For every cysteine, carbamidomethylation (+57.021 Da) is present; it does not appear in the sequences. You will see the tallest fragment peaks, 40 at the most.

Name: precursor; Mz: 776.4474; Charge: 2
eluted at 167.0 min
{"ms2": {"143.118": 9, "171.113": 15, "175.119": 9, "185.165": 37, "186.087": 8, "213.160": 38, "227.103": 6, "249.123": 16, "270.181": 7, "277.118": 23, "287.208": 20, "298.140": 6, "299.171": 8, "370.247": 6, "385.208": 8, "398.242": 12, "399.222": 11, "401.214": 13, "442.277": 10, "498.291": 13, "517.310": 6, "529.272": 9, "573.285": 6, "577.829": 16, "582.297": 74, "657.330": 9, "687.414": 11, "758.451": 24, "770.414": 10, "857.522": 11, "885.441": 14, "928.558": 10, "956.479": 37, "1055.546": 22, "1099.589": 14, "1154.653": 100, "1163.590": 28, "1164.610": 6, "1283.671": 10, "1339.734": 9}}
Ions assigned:
y1 +R 175.119
y5 517.310
y7 +AV 687.414
y8 +A 758.451
y9 +V 857.522
y10 +A 928.558
y12 +PE 1154.653
y12 2+ 577.829
y14 +GQ 1339.734
b2 +VI 213.160
b3 +G 270.181
b4 +Q 398.242
a2 185.165
a4 370.247
int(IG-CO) 143.118
int(IG) 171.113
int(GQ) 186.087
int(PE) 227.103
int(PEA) 298.140
int(IGQ) 299.171
Call: VIGQPEAVAAVAASIR
Confidence in the match: 99%
Close rivals: none close
Modifications: none | Theoretical neutral mass: 1550.8780 Da | Mass error: +1.4 ppm | Matched intensity: 50% | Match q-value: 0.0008 | Precursor neutral mass: 1550.880 Da

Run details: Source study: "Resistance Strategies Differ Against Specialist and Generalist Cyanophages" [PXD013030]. Recorded for this sample: organism: Synechococcus; treatment: cyanophage infection. Digestion of the proteins employed trypsin. Instrument: Q Exactive, HCD.